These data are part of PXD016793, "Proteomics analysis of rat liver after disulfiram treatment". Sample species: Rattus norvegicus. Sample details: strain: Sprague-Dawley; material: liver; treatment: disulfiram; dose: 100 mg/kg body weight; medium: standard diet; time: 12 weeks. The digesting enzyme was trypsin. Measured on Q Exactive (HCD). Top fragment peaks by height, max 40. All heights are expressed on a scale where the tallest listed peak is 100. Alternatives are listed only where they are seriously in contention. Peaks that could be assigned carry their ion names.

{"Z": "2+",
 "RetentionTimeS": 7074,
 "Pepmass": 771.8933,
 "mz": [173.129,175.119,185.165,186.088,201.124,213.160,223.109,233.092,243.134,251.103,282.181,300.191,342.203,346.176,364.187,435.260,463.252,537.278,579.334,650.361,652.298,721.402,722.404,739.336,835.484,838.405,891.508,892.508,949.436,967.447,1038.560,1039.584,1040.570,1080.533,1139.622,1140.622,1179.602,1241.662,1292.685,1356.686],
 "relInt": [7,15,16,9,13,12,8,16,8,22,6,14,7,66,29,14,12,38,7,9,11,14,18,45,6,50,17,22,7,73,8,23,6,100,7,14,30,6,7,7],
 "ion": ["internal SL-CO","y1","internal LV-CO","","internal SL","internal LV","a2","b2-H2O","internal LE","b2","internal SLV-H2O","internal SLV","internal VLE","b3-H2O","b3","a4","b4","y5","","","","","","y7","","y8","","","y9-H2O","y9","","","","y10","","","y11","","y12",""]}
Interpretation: YSLVLEVSDSGAFR - 99%
PTMs: none; Molecular formula: C69H107N17O23; Calculated mass: 1541.7726 Da; Share of listed intensity explained: 77%; Observed mass: 1541.772 Da; Order not fixed by the main ion series: Y1-S2, S8-D9, S10-F13
Likely interfering peptide: ANDTTFGLAAGVFTR [z=2] - b2 186.088, y6 650.361, y7 721.402, y9 891.508, y11 1139.622